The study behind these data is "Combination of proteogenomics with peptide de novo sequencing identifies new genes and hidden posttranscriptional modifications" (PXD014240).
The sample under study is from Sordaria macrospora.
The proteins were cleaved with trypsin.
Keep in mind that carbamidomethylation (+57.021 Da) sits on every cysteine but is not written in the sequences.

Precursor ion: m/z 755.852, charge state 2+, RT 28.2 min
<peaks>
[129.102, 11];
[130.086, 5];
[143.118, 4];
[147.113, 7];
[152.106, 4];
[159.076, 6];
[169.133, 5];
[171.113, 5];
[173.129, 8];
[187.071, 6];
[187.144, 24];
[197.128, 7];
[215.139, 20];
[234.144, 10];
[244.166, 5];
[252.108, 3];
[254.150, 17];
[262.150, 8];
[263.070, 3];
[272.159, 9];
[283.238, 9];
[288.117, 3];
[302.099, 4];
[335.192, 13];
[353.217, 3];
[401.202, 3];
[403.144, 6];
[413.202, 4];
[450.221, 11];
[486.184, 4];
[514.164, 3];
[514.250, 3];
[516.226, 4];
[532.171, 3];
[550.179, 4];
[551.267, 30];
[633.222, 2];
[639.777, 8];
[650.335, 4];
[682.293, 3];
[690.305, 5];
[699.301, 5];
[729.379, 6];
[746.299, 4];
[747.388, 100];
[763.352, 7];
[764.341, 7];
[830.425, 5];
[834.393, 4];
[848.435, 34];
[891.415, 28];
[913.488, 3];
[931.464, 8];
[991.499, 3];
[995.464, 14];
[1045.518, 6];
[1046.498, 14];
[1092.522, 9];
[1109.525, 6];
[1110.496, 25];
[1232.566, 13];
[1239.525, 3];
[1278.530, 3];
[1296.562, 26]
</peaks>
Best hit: LTGEDM[+15.9949]TPVTDTSK
Certainty: very high
Modifications: oxidation on M6 | Formula: C61H103N15O27S | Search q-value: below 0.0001 | Protein: Probable dipeptidyl-aminopeptidase B (SMACR_05958, A0A8S8ZUQ2) | Protein positions: 576-589 | Observed mass: 1509.689 Da | Residues whose order the peaks leave open: none
Matched peaks: y7 (747.388) | y8 (848.435) | y5 (551.267) | y12 (1296.562) | y10 (1110.496) | a2 (187.144) | b2 (215.139) | b3-H2O (254.150) | y10-CH4SO (1046.498) | y9 (995.464) | y12-CH4SO (1232.566) | y3 (335.192) | y1-H2O (129.102) | y4 (450.221) | y2 (234.144) | b3 (272.159) | y12-H2O++ (639.777) | b2-H2O (197.128) | y1 (147.113) | internal-TG (159.076) | y7-H2O (729.379) | internal-TGED (403.144) | internal-GE (187.071) | y13++ (699.301) | a3 (244.166) | y1-NH3 (130.086) | y8-H2O (830.425) | y13-H2O++ (690.305) | b7-H2O (746.299) | b5 (516.226) | y6 (650.335) | internal-PVTD (413.202) | internal-GED (302.099) | internal-PVTDT (514.250) | internal-TGE (288.117) | b4 (401.202) | internal-DM[+15.9949] (263.070)